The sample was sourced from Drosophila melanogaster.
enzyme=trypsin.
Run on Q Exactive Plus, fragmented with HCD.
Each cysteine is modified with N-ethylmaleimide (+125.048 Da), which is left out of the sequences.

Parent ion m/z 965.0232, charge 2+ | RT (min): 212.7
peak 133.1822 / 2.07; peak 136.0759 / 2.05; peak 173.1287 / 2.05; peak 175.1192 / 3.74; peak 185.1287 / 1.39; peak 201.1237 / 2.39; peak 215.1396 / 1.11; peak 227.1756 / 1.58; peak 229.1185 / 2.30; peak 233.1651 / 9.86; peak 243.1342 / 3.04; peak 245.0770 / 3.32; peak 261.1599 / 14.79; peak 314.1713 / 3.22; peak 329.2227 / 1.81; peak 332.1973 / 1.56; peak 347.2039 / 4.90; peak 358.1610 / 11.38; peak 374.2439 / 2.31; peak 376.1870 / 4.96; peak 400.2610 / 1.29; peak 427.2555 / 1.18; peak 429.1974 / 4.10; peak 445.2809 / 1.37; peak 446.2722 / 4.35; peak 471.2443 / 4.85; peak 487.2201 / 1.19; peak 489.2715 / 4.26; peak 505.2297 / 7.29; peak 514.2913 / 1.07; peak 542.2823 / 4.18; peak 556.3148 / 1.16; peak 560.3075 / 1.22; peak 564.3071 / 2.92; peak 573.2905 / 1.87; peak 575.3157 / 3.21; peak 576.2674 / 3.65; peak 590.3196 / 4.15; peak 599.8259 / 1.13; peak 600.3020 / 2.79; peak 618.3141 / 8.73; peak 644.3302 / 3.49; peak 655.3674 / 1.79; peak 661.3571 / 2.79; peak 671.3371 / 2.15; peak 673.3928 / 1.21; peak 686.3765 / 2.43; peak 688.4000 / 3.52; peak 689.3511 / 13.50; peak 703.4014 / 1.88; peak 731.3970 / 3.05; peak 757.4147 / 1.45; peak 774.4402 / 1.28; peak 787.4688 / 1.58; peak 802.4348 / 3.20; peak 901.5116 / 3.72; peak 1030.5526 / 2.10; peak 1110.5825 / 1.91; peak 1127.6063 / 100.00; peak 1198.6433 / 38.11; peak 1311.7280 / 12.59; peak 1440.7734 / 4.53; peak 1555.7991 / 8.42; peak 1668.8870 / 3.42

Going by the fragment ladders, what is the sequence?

The precursor ion at m/z 965.0232 carries charge 2+, so its neutral mass is 1928.032 Da.

The y-ion series, read from the C-terminus, with a start of 19.018 (water plus a proton):
y1 175.1192: +156.1014 = R
y3 347.2039: +172.0847 = tentatively A + T, order unknown
y4 446.2722: +99.0683 = V
y5 575.3157: +129.0435 = E
y6 688.4000: +113.0843 = L/I
y7 787.4688: +99.0688 = V
y8 901.5116: +114.0428 = N
y9 1030.5526: +129.0410 = E
y10 1127.6063: +97.0537 = P
y11 1198.6433: +71.0370 = A
y12 1311.7280: +113.0847 = L/I
y13 1440.7734: +129.0454 = E
y14 1555.7991: +115.0257 = D
y15 1668.8870: +113.0879 = L/I
Step from the final y ion to the whole peptide (MH+): 260.15 = tentatively F + L/I, order unknown

b series (read from the N-terminus; start 1.007, a proton):
b2 261.1599: +260.1526 = tentatively F + L/I, order unknown
b3 374.2439: +113.0840 = L/I
b4 489.2715: +115.0276 = D
b5 618.3141: +129.0426 = E
b6 731.3970: +113.0829 = L/I
b7 802.4348: +71.0378 = A

Reading, N- to C-terminus: <260.1526>LDELAPENVLEV<172.0847>R (unresolved stretches are given as masses). Each L may be isoleucine.

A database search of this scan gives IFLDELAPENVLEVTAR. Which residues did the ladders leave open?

260.1526 Da is IF, whose residues add up to 260.152.
172.0847 Da is TA, whose residues add up to 172.085.
Calculated mass 1928.025 Da; observed 1928.032 Da.

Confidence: 99%
Matched peaks: 175.12 is y1 | 347.20 is y3 | 446.27 is y4 | 575.32 is y5 | 688.40 is y6 | 787.47 is y7 | 901.51 is y8 | 1030.55 is y9 | 1127.61 is y10 | 564.31 is y10^2+ | 1198.64 is y11 | 599.83 is y11^2+ | 1311.73 is y12 | 1440.77 is y13 | 1555.80 is y14 | 1668.89 is y15 | 261.16 is b2 | 374.24 is b3 | 489.27 is b4 | 618.31 is b5 | 731.40 is b6 | 802.43 is b7 | 1110.58 is y10-NH3 | 600.30 is b5-H2O | 233.17 is a2 | 590.32 is a5 | 703.40 is a6 | 774.44 is a7 | 173.13 is VT-CO internal | 185.13 is LA internal | 201.12 is VT internal | 215.14 is EL-CO internal | 229.12 is LD internal | 243.13 is EL internal | 245.08 is DE internal | 314.17 is ELA internal | 358.16 is LDE internal | 376.19 is FLD internal | 429.20 is DELA internal | 471.24 is LDEL internal | 505.23 is FLDE internal